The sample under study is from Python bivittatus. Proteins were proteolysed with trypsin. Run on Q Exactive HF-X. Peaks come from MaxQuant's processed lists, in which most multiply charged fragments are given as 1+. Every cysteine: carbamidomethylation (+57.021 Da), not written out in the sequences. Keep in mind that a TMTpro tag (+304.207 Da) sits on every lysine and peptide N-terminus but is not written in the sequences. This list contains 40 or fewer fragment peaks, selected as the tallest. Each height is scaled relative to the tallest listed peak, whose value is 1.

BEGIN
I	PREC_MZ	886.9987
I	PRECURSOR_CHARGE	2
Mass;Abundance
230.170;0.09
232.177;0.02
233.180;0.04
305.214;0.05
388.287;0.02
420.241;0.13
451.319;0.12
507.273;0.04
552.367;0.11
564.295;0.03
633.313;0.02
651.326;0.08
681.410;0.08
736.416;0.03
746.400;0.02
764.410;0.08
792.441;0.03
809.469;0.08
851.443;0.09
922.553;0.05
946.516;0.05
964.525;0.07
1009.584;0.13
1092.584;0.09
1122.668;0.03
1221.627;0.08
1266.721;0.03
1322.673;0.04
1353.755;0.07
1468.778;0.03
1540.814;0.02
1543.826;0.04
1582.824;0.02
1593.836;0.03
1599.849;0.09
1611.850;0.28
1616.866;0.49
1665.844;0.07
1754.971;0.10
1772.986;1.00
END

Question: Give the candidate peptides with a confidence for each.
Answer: DSGSISLQETK
Match confidence: 99%
Next best: none

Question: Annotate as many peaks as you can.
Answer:
451.32 → y1
552.37 → y2
681.41 → y3
809.47 → y4
922.55 → y5
1009.58 → y6
1122.67 → y7
1266.72 → y9
1353.76 → y10
420.24 → b1
507.27 → b2
564.30 → b3
651.33 → b4
764.41 → b5
851.44 → b6
964.53 → b7
1092.58 → b8
1221.63 → b9
1322.67 → b10
792.44 → y4-NH3
633.31 → b4-H2O
746.40 → b5-H2O
946.52 → b7-H2O
736.42 → a5
1772.99 → p
305.21 → cleaved tag

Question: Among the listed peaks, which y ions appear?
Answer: y1, y2, y3, y4, y5, y6, y7, y9 and y10.